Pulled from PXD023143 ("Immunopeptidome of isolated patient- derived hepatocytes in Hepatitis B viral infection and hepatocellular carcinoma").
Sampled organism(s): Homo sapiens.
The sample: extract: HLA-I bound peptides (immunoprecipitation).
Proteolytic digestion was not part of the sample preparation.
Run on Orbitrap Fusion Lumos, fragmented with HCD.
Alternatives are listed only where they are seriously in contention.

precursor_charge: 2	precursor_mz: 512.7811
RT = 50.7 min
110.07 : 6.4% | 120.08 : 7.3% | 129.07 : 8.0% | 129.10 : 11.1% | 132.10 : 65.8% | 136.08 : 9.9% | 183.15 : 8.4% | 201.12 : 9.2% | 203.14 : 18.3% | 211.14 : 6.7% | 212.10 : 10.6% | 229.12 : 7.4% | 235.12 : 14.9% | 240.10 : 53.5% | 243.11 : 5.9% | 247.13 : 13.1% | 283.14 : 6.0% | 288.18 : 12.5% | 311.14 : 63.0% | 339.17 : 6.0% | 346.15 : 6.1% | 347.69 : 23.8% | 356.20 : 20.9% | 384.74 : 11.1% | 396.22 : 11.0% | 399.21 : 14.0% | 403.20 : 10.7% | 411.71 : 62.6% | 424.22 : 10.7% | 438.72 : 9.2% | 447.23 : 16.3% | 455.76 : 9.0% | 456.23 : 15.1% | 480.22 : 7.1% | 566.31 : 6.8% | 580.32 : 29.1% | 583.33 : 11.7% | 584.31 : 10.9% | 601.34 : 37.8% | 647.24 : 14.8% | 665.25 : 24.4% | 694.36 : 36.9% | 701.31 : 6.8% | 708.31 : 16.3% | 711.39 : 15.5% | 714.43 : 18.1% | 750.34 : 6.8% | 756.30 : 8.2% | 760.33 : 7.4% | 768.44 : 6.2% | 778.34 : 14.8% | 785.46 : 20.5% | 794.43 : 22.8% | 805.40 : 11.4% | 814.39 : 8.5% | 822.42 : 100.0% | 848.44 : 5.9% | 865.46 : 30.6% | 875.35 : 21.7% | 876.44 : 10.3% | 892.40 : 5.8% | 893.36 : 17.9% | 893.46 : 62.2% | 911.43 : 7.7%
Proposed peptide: [Gln->pyro-Glu]-QQALRNQAL (very high)
Chemical formula: C43H73N15O14 | Matched intensity: 67% | Bond coverage: 7 of 8 | Species: Homo sapiens | Precursor neutral mass: 1023.548 Da | Order not shown by the fragments: Q1-Q2
Peak labels:
110.07 : 6.4% <unassigned> | 120.08 : 7.3% <unassigned> | 129.07 : 8.0% <unassigned> | 129.10 : 11.1% <unassigned> | 132.10 : 65.8% <y1> | 136.08 : 9.9% <unassigned> | 183.15 : 8.4% <unassigned> | 201.12 : 9.2% <unassigned> | 203.14 : 18.3% <y2> | 211.14 : 6.7% <unassigned> | 212.10 : 10.6% <a2> | 229.12 : 7.4% <unassigned> | 235.12 : 14.9% <unassigned> | 240.10 : 53.5% <b2> | 243.11 : 5.9% <internal-NQ> | 247.13 : 13.1% <unassigned> | 283.14 : 6.0% <a3> | 288.18 : 12.5% <unassigned> | 311.14 : 63.0% <b3> | 339.17 : 6.0% <b6-NH3++> | 346.15 : 6.1% <unassigned> | 347.69 : 23.8% <b6++> | 356.20 : 20.9% <unassigned> | 384.74 : 11.1% <unassigned> | 396.22 : 11.0% <a4> | 399.21 : 14.0% <internal-RNQ> | 403.20 : 10.7% <b7-NH3++> | 411.71 : 62.6% <b7++> | 424.22 : 10.7% <b4> | 438.72 : 9.2% <b8-NH3++> | 447.23 : 16.3% <b8++> | 455.76 : 9.0% <unassigned> | 456.23 : 15.1% <unassigned> | 480.22 : 7.1% <unassigned> | 566.31 : 6.8% <unassigned> | 580.32 : 29.1% <b5> | 583.33 : 11.7% <unassigned> | 584.31 : 10.9% <y5-NH3> | 601.34 : 37.8% <y5> | 647.24 : 14.8% <unassigned> | 665.25 : 24.4% <unassigned> | 694.36 : 36.9% <b6> | 701.31 : 6.8% <unassigned> | 708.31 : 16.3% <unassigned> | 711.39 : 15.5% <unassigned> | 714.43 : 18.1% <y6> | 750.34 : 6.8% <unassigned> | 756.30 : 8.2% <unassigned> | 760.33 : 7.4% <unassigned> | 768.44 : 6.2% <y7-NH3> | 778.34 : 14.8% <unassigned> | 785.46 : 20.5% <y7> | 794.43 : 22.8% <a7> | 805.40 : 11.4% <b7-NH3> | 814.39 : 8.5% <unassigned> | 822.42 : 100.0% <b7> | 848.44 : 5.9% <unassigned> | 865.46 : 30.6% <a8> | 875.35 : 21.7% <unassigned> | 876.44 : 10.3% <b8-NH3> | 892.40 : 5.8% <unassigned> | 893.36 : 17.9% <unassigned> | 893.46 : 62.2% <b8> | 911.43 : 7.7% <unassigned>